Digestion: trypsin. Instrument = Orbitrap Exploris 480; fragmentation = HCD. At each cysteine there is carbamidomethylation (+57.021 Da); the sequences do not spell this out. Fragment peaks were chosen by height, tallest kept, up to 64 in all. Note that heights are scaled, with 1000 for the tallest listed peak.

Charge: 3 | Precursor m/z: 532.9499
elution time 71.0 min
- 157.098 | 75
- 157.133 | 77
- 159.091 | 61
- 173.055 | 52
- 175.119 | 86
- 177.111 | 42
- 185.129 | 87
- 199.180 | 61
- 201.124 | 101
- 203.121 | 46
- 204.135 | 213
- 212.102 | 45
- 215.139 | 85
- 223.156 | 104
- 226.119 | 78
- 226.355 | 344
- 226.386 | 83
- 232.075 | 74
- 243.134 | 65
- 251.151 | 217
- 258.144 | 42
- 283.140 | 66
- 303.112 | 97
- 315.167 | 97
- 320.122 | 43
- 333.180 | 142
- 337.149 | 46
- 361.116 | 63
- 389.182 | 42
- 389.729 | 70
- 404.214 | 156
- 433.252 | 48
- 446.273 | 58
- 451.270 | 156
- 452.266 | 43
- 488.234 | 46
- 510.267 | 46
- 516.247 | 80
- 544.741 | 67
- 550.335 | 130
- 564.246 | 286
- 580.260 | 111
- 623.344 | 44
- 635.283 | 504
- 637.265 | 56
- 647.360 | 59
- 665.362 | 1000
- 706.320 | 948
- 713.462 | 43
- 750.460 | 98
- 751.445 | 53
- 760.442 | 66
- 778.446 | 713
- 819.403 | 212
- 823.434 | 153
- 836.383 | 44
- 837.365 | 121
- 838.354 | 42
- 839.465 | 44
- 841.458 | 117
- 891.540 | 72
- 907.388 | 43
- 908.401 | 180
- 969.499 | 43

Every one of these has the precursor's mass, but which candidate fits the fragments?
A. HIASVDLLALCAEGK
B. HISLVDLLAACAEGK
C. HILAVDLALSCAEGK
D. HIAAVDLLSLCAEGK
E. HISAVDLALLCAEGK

The answer is B.

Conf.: 0.99
Assignments: y2 at 204.135 | y3 at 333.180 | y4 at 404.214 | y5 at 564.246 | y6 at 635.283 | y7 at 706.320 | y8 at 819.403 | b2 at 251.151 | b4 at 451.270 | b5 at 550.335 | b6 at 665.362 | b7 at 778.446 | b7++ at 389.729 | b8++ at 446.273 | y3-H2O at 315.167 | b4-H2O at 433.252 | b7-H2O at 760.442 | a2 at 223.156 | int LA-CO at 157.133 | int LA at 185.129 | int IS at 201.124 | int AC at 232.075 | int AAC at 303.112 | int CAE at 361.116